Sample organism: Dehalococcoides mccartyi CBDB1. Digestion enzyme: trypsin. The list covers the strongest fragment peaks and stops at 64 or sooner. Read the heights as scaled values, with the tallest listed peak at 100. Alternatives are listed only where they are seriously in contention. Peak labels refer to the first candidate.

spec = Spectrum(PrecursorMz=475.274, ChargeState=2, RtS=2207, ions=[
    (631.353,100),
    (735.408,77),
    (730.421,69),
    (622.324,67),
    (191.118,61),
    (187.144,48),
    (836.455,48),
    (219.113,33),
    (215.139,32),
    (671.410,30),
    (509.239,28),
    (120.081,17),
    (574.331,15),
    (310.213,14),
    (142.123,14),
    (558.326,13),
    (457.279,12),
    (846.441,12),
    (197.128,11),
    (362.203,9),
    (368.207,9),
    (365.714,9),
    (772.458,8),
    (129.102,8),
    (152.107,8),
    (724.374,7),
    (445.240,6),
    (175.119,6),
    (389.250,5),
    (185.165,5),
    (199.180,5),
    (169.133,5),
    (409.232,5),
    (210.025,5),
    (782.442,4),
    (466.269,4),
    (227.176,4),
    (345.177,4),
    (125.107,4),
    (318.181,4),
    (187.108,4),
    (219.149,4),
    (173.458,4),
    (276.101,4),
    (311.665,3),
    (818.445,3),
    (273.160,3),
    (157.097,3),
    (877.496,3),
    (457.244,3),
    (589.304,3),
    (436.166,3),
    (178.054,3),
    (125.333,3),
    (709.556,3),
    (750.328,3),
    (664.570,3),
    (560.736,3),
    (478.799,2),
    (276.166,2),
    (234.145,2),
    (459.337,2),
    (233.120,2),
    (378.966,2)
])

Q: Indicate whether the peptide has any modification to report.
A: Yes. Modification list: oxidation on M5.

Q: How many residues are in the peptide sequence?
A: Number of residues: 8.

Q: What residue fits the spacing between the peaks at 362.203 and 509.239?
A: The gap comes to 147.036. The residue that fits is methionine (M) with oxidation, residue mass 147.035.

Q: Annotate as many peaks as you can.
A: 234.145 is y2 +SK | 362.203 is y3 +Q | 509.239 is y4 +M(ox) | 622.324 is y5 +L | 311.665 is y5^2 | 735.408 is y6 +I | 368.207 is y6^2 | 836.455 is y7 +T | 215.139 is b2 +LT | 129.102 is y1-18 | 345.177 is y3-17 | 445.240 is y4-64 | 558.326 is y5-64 | 671.410 is y6-64 | 772.458 is y7-64 | 818.445 is y7-18 | 197.128 is b2-18 | 310.213 is b3-18 | 187.144 is a2 | 466.269 is p-18^2 | 199.180 is internal IL-28 | 227.176 is internal IL | 276.101 is internal M(ox)Q

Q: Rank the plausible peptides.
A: LTILM(ox)QSK (0.99)
Looks chimeric with: AFVGGQITR, charge 2, m/z 474.77; its peaks: 175.119 is y1 | 219.113 is b2 | 276.166 is y2 | 318.181 is b3 | 389.250 is y3 | 574.331 is y5 | 631.353 is y6 | 730.421 is y7 | 877.496 is y8